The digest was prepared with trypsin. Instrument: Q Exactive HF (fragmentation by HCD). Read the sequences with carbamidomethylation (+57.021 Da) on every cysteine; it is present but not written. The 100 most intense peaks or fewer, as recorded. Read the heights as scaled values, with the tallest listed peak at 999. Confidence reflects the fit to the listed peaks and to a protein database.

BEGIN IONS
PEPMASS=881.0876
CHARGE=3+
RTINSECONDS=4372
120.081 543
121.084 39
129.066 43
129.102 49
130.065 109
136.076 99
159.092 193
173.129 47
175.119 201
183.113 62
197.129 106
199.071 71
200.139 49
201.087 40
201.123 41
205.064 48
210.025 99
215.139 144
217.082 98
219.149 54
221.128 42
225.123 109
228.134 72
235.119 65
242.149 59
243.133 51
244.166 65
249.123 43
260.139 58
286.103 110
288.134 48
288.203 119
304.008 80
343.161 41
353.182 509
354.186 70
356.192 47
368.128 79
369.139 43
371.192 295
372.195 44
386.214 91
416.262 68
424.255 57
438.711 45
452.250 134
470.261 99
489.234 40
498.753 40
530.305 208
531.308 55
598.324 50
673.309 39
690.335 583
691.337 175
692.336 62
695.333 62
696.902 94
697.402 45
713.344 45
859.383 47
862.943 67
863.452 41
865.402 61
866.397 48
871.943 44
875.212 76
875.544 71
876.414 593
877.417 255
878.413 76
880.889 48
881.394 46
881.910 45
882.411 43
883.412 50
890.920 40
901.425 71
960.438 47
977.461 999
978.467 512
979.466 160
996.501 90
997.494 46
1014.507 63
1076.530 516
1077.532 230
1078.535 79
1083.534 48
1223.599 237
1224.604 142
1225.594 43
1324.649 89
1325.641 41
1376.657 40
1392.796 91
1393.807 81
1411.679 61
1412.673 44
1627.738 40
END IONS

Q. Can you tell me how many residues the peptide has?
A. A total of 22 residues.

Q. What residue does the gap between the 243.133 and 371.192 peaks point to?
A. Observed 128.059, residue mass 128.059, matched to glutamine (Q).

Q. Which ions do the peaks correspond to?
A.
y1 +R	175.12
y2 +L	288.20
y3 +Q	416.26
y4 +N	530.31
y5 +C	690.34
y6 +W	876.41
y6^2+	438.71
y7 +T	977.46
y7^2+	489.23
y8 +V	1076.53
y9 +F	1223.60
y10 +T	1324.65
y11 +S	1411.68
y13 +SE	1627.74
b2 +EL	243.13
b3 +Q	371.19
b4 +V	470.26
b5 +Q	598.32
b6 +D	713.34
b8 +ST	901.43
b9 +L	1014.51
y5-17	673.31
y6-17	859.38
y7-17	960.44
b2-18	225.12
b3-18	353.18
b4-18	452.25
b6-18	695.33
b8-18	883.41
b9-18	996.50
b10-18	1083.53
a2	215.14
int LS-28	173.13
int LS-18	183.11
int SE-18	199.07
int QV-28	200.14
int LS	201.12
int SE	217.08
int TF-28	221.13
int QV	228.13
int LQ	242.15
int TF	249.12
int TW-28	260.14
int TW	288.13
int VQD	343.16
int QVQ	356.19
immonium F	120.08
immonium W	159.09
immonium F isotope	121.08
b3-18 isotope	354.19
b3 isotope	372.20
y4 isotope	531.31
y5 isotope	691.34
y5 2nd isotope	692.34
y6 isotope	877.42
y6 2nd isotope	878.41
y7 isotope	978.47
y7 2nd isotope	979.47
y8 isotope	1077.53
y8 2nd isotope	1078.54
y9 isotope	1224.60
y10 isotope	1325.64
y11 isotope	1412.67

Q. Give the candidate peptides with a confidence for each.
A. ELQVQDSTLSESTFVTWCNQLR
Confidence: 0.99

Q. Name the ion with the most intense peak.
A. The peak at m/z 977.461 is the ion y7, which here means the last 7 residues (TWCNQLR), charge 1+.